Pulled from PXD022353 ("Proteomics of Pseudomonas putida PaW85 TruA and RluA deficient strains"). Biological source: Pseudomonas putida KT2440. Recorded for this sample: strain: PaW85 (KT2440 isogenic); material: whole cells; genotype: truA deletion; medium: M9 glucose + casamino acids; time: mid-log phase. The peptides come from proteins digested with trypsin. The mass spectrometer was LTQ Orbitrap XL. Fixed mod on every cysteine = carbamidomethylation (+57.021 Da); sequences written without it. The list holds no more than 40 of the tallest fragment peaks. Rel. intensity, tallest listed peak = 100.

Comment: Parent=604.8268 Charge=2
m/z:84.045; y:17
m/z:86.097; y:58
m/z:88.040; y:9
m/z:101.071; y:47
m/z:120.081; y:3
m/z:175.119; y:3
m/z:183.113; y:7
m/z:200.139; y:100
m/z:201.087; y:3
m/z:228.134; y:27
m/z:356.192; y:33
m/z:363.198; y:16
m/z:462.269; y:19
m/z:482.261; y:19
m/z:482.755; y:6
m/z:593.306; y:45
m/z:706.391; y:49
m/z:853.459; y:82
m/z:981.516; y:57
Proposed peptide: NLQFIMVTSR
Estimated confidence: very high
Molecular formula: C53H89N15O15S
Calculated monoisotopic mass: 1207.6383 Da
Error: +0.6 ppm
Share of listed intensity explained: 96%
Cleavages seen: 7 of 9
Organism: Pseudomonas putida
Neutral mass: 1207.639 Da
Residues whose order the peaks leave open: N1-L2, T8-S9
Ions assigned: 84.05 imm Q-NH3 | 86.10 imm L/I | 101.07 imm Q | 120.08 imm F | 175.12 y1 | 200.14 a2 | 228.13 b2 | 356.19 b3 | 363.20 y3 | 462.27 y4 | 482.26 y8-H2O++ | 593.31 y5 | 706.39 y6 | 853.46 y7 | 981.52 y8